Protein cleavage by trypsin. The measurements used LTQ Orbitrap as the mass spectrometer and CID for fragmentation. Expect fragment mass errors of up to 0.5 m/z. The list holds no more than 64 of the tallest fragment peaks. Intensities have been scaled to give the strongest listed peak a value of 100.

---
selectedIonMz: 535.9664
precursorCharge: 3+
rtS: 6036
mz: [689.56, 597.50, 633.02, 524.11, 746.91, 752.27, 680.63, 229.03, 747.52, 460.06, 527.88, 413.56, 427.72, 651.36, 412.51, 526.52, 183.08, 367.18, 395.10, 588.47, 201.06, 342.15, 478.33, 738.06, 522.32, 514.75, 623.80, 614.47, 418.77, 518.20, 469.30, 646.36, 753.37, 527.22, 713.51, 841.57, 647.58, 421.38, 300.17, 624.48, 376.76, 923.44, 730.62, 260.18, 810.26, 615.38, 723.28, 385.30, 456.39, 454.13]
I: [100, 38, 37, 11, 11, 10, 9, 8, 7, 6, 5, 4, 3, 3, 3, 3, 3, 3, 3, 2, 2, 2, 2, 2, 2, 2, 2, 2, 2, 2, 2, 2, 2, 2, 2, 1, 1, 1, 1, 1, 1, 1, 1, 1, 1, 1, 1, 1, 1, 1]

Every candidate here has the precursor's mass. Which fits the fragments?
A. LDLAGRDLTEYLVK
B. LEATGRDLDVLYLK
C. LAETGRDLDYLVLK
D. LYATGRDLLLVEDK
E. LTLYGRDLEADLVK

Final answer: A, LDLAGRDLTEYLVK. Ion types: b and y; matched: 16 for A, 3 for B, 4 for C, 2 for D and 4 for E.

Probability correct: 99%
Labelled peaks: 522.32: y4; 651.36: y5; 752.27: y6; 597.50: y10++; 633.02: y11++; 689.56: y12++; 746.91: y13++; 229.03: b2; 342.15: b3; 427.72: b8++; 478.33: b9++; 588.47: y10-H2O++; 738.06: y13-H2O++; 395.10: b4-H2O; 201.06: a2; 680.63: y12-H2O++ or b12++; 753.37: y6 isotope